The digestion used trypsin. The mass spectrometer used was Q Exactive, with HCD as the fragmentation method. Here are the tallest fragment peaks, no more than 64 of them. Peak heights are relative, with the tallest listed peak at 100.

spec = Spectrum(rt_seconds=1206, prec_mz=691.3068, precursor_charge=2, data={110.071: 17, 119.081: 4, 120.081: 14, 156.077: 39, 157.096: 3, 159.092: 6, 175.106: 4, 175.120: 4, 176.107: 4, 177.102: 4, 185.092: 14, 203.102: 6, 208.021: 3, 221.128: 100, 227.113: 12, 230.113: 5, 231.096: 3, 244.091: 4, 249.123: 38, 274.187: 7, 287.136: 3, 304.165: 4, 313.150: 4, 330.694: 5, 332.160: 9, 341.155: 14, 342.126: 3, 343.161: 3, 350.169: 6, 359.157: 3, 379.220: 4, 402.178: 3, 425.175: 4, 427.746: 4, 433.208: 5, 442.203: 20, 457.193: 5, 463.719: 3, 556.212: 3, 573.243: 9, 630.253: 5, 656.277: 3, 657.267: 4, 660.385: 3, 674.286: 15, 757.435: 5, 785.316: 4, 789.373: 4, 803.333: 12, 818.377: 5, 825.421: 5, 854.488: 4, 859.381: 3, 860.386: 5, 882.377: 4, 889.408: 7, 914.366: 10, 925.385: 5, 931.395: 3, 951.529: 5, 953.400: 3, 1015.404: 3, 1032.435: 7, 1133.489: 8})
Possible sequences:
1) TFTTQETMTNAH | 99%
Elemental formula: C57H88N16O22S | Precursor mass error: +0.8 ppm | Share of listed intensity explained: 75% | Bonds covered: 10 of 11 | Measured neutral mass: 1380.599 Da | Peptide ends: one end was not made by the enzyme
Assigned peaks: 110.07 = imm H; 120.08 = imm F; 156.08 = y1; 175.11 = int TT-CO; 185.09 = int TT-H2O; 203.10 = int TT; 221.13 = a2; 227.11 = y2; 230.11 = int TQ; 231.10 = int ET; 249.12 = b2; 287.14 = int TNA; 332.16 = b3-H2O; 341.16 = y3; 350.17 = b3; 359.16 = int TQE; 425.18 = y4-NH3; 433.21 = b4-H2O; 442.20 = y4; 457.19 = y8-H2O++; 556.21 = y5-NH3; 573.24 = y5; 656.28 = y6-H2O; 657.27 = y6-NH3; 674.29 = y6; 785.32 = y7-H2O; 803.33 = y7; 914.37 = y8-NH3; 931.40 = y8; 1015.40 = y9-NH3; 1032.44 = y9; 1133.49 = y10